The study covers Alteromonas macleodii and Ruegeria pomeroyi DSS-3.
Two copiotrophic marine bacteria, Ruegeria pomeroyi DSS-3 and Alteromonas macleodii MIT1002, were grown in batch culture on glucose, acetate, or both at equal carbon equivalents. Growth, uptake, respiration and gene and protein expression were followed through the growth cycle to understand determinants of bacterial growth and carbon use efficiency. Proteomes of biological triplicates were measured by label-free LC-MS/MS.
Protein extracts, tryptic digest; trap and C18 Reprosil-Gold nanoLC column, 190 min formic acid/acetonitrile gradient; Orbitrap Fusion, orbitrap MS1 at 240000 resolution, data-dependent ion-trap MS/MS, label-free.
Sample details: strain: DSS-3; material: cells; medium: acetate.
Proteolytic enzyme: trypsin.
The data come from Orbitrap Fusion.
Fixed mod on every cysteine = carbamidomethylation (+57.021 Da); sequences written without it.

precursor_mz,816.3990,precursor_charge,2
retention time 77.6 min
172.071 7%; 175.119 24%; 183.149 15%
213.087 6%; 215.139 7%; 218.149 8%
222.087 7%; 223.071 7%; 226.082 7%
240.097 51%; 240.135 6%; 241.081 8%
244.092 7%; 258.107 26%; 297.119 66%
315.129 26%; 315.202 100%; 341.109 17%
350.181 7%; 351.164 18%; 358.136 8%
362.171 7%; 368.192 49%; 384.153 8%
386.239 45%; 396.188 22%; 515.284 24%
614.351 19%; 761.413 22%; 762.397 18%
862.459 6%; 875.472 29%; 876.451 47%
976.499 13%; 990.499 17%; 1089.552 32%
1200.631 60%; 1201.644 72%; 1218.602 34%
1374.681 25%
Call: EQGVENVDFVEAPAK [0.99]
Formula: C71H110N18O26; Monoisotopic mass: 1630.7839 Da; Explained intensity: 59%; Backbone bonds with an ion: 11 of 14; Source protein: Methyltransferase, UbiE/COQ5 family (SPO3491, Q5LMS1); Residues: 83-97; Protein's organism: Ruegeria pomeroyi; Neutral mass: 1630.783 Da; Residues the ladder does not order: E1-Q2, N6-V7, A14-K15
What each peak is: 218.149 [y(2)]; 226.082 [int(EN-H2O)]; 240.097 [b(2)-H2O]; 240.135 [int(APA)]; 241.081 [b(2)-NH3]; 244.092 [int(EN)]; 258.107 [b(2)]; 297.119 [b(3)-H2O]; 315.129 [b(3)]; 315.202 [y(3)]; 362.171 [int(VDF)]; 386.239 [y(4)]; 396.188 [b(4)-H2O]; 515.284 [y(5)]; 614.351 [y(6)]; 761.413 [y(7)]; 876.451 [y(8)]; 1089.552 [y(10)]; 1218.602 [y(11)]; 1374.681 [y(13)]